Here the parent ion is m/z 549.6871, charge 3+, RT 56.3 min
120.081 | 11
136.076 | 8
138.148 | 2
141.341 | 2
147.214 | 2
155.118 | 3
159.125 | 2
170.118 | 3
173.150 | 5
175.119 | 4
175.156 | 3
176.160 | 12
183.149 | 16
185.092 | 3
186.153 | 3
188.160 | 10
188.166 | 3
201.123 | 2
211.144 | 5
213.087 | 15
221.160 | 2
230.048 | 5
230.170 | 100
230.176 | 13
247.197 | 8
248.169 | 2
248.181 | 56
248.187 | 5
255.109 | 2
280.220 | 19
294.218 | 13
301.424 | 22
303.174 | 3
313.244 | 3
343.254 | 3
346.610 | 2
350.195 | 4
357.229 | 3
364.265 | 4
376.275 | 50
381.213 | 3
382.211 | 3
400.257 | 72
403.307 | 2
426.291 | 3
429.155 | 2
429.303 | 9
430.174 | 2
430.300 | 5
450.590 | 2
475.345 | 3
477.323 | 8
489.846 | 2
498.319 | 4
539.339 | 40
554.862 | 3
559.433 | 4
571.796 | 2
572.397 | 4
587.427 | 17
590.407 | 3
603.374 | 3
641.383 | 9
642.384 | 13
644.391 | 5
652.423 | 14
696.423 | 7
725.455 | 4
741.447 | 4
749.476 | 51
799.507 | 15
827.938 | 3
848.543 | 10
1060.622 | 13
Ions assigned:
136.076: imm Y
183.149: int(PL-CO)
185.092: int(PD-CO)
211.144: int(PL)
213.087: int(PD)
230.170: cleaved tag
294.218: b1^2
376.275: y1
400.257: b3^2
498.319: b5^2
539.339: y2
554.862: b6^2
559.433: a1
587.427: b1
652.423: y3
749.476: y4
799.507: b3
848.543: y5
1060.622: y7
Match: [TMT6plex]-K[TMT6plex]PDVPLYK[TMT6plex] - very strong
Chemical formula: C70[13C]12H134N13[15N]3O18
Calculated mass: 1646.0376 Da
Intensity explained: 58%
Protein's organism: Mus musculus
Measured neutral mass: 1646.039 Da

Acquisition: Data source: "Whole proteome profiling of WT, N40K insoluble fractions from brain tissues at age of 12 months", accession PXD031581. The material is from Mus musculus. Recorded for this sample: run type: fraction series; material: hippocampus; time: 12 months of age; extract: RIPA-insoluble fraction (8 M urea, 2% SDS); tmt mix: wild type and N40K transgenic; fraction: 25. Proteins were proteolysed with trypsin. Spectra from Q Exactive HF, fragmentation method HCD.